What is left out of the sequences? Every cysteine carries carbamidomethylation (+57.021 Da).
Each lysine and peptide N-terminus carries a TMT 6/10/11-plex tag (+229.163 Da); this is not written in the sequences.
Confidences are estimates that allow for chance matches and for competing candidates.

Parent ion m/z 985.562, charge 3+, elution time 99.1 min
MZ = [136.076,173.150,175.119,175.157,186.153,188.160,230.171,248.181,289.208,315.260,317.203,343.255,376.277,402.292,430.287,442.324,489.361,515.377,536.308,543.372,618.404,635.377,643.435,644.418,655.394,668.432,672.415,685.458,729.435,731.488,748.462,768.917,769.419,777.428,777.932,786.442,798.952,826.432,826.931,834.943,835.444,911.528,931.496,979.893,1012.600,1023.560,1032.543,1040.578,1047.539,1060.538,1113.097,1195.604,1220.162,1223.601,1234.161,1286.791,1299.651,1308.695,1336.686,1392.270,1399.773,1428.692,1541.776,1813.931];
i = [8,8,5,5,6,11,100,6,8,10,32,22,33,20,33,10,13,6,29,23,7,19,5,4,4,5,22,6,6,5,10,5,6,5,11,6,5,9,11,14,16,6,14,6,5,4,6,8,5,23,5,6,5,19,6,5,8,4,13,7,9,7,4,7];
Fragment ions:
ion	m/z
y1	376.277
y2	489.361
y3	618.404
y4	731.488
y11	1286.791
b1	343.255
b2	442.324
b4	685.458
b9²⁺	655.394
b11²⁺	777.428
b12²⁺	834.943
b4-NH3	668.432
b11-NH3²⁺	768.917
b12-NH3²⁺	826.432
b18-NH3²⁺	1047.539
a1	315.260
p-NH3³⁺	979.893
tag ion	230.171
b11-NH3²⁺+i	769.419
b12-NH3²⁺+i	826.931
b12²⁺+i	835.444
Peptide call: IVSRPEELREDDVGTGAGLLEIK [very strong]
Calculated monoisotopic mass: 2953.6490 Da | Explained intensity: 40% | Cleavages seen: 10 of 22 | Organism: Mus musculus
Likely also present: SILEGSDEYLVCK, charge 2, m/z 986.03; its peaks: b2 430.287, y2 536.308, b3 543.372, y3 635.377, b4 672.415, b5 729.435, y4 748.462, y5 911.528, b7 931.496, b8 1060.538, b9 1223.601, y9 1299.651, b10 1336.686, y10 1428.692, y11 1541.776

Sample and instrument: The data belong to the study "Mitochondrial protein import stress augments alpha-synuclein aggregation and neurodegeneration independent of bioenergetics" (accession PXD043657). The biological material was derived from Mus musculus. Conditions of this sample: material: spinal cord, Triton X-100 insoluble fraction; extract: 0.5% Triton X-100 insoluble fraction. Digestion enzyme: trypsin. Recorded on Orbitrap Fusion Lumos.